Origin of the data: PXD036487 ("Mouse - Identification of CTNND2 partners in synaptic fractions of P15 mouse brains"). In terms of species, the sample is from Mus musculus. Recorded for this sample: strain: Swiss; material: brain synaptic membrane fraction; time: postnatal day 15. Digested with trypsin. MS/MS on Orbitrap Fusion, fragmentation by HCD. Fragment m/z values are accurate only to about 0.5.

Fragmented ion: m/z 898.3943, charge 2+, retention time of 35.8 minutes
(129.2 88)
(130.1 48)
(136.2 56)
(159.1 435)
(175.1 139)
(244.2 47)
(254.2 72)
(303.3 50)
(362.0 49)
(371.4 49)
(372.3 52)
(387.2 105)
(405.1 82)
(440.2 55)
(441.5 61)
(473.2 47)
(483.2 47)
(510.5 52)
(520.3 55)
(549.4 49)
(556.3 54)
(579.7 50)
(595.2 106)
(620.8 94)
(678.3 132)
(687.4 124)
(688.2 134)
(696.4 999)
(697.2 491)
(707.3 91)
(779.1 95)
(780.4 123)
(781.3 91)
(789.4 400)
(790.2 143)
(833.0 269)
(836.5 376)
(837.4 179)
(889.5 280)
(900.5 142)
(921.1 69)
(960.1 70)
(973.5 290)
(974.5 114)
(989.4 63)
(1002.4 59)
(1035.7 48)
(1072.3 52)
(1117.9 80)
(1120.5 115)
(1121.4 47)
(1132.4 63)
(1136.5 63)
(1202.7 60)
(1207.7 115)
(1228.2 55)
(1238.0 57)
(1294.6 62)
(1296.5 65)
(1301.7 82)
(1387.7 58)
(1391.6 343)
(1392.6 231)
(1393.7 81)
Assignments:
mz,ion
175.1,y1 +R
520.3,y6
678.3,y8 +GT
836.5,y10 +GT
973.5,y11 +H
1120.5,y12 +F
1207.7,y13 +S
1294.6,y14 +S
1391.6,y15 +P
696.4,y15²⁺
789.4,y16²⁺ +W
833.0,y17²⁺ +S
405.1,b3 +MSW
244.2,y2-H2O
595.2,y13-H2O²⁺
780.4,y16-H2O²⁺
387.2,b3-H2O
989.4,a9
889.5,p-H2O²⁺
159.1,immonium W
837.4,y10 isotope
974.5,y11 isotope
1121.4,y12 isotope
1392.6,y15 isotope
Suggested sequence: MSWPSSFHGTGTGGGSSR
How sure: 0.99
Alternatives: none
Modified residues: none; Monoisotopic mass: 1794.7744 Da; Explained intensity: 61%; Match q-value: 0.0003; Source protein: 3',5'-cyclic-AMP phosphodiesterase 4A (Pde4a, O89084)